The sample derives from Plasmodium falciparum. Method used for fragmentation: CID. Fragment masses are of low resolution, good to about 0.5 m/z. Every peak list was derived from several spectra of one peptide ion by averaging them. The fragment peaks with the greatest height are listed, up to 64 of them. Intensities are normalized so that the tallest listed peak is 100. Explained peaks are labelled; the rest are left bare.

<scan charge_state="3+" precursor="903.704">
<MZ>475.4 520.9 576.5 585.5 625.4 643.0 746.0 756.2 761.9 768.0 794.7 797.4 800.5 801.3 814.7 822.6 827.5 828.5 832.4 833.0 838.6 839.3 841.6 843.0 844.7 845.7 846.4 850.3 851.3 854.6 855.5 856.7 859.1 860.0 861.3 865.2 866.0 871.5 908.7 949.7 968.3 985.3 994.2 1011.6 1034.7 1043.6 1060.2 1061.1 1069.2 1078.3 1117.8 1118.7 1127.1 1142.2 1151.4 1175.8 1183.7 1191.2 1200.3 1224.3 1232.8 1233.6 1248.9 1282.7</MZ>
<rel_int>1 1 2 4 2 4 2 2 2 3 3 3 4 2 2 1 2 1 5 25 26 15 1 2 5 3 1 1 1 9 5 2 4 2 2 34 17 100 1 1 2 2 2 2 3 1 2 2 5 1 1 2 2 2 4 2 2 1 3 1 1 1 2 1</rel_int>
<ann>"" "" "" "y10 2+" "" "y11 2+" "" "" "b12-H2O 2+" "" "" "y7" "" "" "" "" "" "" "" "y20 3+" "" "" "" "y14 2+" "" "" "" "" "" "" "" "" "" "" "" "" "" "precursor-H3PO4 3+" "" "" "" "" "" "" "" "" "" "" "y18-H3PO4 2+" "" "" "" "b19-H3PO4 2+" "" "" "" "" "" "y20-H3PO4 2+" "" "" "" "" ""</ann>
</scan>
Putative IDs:
1) VLFDS(+79.97)S(+79.97)SEREDDEKDGDHEIVK - 0.40
2) VLFDS(+79.97)SS(+79.97)EREDDEKDGDHEIVK - 0.40
3) VLFDSS(+79.97)S(+79.97)EREDDEKDGDHEIVK - 0.15
Too few site-determining ions to place the modification firmly.